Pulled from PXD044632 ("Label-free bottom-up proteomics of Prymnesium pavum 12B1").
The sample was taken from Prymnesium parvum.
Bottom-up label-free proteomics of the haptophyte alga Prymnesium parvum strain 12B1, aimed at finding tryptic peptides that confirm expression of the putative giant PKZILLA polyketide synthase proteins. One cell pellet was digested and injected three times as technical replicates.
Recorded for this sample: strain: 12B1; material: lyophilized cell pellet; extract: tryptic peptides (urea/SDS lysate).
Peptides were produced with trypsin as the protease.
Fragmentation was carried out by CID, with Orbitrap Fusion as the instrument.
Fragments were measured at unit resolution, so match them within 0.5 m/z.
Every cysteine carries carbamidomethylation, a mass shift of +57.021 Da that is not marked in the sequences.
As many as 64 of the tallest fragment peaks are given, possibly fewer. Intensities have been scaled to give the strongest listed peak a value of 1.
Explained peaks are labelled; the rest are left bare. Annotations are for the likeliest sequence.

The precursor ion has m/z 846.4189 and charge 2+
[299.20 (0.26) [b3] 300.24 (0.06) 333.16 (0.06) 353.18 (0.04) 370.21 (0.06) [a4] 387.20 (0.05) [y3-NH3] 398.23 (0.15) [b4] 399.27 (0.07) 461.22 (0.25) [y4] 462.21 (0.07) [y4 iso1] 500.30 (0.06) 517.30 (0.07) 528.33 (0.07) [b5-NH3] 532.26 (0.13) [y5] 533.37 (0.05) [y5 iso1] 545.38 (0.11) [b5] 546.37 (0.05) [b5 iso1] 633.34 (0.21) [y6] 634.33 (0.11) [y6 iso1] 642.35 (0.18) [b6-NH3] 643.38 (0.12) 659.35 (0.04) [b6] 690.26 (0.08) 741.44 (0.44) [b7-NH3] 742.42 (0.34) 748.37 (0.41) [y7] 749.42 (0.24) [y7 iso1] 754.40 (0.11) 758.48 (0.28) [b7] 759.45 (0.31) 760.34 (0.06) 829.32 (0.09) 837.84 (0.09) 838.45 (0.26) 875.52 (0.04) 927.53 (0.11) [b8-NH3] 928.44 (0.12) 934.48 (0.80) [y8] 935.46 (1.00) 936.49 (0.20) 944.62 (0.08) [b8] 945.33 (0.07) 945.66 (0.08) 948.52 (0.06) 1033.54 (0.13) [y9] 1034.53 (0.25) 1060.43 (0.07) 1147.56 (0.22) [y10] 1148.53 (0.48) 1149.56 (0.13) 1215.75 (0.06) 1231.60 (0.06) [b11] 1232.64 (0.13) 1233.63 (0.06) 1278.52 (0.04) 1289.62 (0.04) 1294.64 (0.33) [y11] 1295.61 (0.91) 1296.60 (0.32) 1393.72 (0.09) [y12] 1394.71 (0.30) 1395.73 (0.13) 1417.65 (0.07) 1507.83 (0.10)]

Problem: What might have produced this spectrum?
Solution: GQLVFNVWDTAGQEK
Probability correct: 99%
Not ruled out: -